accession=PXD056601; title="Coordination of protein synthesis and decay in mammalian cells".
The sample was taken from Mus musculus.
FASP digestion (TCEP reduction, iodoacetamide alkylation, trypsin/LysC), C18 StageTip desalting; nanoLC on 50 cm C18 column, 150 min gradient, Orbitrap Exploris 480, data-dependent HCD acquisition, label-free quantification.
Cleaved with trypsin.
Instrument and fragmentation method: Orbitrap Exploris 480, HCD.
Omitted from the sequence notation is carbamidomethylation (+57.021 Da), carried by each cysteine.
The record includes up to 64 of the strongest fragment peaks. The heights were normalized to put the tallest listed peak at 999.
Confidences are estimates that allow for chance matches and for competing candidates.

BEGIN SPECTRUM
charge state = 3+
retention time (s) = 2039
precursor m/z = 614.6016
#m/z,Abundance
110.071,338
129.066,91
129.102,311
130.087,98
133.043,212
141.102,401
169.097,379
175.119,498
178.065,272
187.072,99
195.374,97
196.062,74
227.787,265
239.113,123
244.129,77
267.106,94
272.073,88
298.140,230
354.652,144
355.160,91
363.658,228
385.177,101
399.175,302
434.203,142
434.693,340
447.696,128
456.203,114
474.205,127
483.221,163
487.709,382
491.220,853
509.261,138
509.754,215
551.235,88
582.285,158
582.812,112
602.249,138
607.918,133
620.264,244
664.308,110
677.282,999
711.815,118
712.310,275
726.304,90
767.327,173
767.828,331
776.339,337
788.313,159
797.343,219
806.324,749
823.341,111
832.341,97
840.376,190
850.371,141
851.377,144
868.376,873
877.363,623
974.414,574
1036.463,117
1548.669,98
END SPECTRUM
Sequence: KDEHESAAPAEGEGGSDR (very high)
Chemical formula: C72H112N24O33
Theoretical neutral mass: 1840.7824 Da
Intensity explained: 70%
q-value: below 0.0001
From protein: Telomeric repeat-binding factor 2 (Terf2, O35144)
Location: 377-394
Organism: Mus musculus
Marked peaks: immonium H at 110.07; internal AP-CO at 141.10; internal AP at 169.10; y1 at 175.12; internal EG at 187.07; internal EH-CO at 239.11; b2 at 244.13; internal EH at 267.11; internal PAE at 298.14; b6-H2O++ at 354.65; b3-H2O at 355.16; b6++ at 363.66; b7++ at 399.18; y4 at 434.20; b8++ at 434.69; b9++ at 483.22; y10++ at 487.71; y5 at 491.22; y6-H2O at 602.25; y6 at 620.26; y7 at 677.28; b6 at 726.30; b16-H2O++ at 767.83; y8-H2O at 788.31; b7 at 797.34; y8 at 806.32; b8-H2O at 850.37; b8-H2O M+1 at 851.38; b8 at 868.38; y9 at 877.36; y10 at 974.41; b10 at 1036.46